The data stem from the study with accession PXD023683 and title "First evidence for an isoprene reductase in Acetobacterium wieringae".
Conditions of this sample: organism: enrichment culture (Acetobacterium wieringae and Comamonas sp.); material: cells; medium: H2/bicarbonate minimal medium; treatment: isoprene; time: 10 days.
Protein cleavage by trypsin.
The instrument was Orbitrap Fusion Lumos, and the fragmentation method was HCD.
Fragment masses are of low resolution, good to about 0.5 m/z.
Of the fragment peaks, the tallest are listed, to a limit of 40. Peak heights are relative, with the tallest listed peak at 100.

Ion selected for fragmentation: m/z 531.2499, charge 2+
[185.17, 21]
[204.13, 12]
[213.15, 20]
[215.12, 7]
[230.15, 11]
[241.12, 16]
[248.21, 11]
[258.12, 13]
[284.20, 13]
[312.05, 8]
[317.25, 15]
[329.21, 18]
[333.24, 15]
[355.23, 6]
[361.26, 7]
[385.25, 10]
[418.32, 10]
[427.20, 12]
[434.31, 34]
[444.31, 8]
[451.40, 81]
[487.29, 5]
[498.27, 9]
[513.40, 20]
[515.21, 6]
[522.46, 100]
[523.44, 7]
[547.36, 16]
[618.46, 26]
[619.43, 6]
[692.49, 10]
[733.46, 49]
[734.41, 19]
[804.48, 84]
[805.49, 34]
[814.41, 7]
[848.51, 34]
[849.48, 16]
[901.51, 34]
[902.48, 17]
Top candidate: C(cam)PADAITGEK, probability 0.99
Error: -0.6 ppm
Intensity explained: 71%
Bonds covered: 7 of 9
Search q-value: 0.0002
Neutral mass: 1060.485 Da
Assignments:
- 333.24: y3+
- 434.31: y4+
- 547.36: y5+
- 618.46: y6+
- 733.46: y7+
- 804.48: y8+
- 901.51: y9+
- 451.40: y9++
- 258.12: b2+
- 329.21: b3+
- 444.31: b4+
- 515.21: b5+
- 241.12: b2-NH3+
- 427.20: b4-NH3+
- 230.15: a2+
- 487.29: a5+
- 522.46: precursor-H2O++
- 619.43: y6+ isotope
- 734.41: y7+ isotope
- 805.49: y8+ isotope
- 902.48: y9+ isotope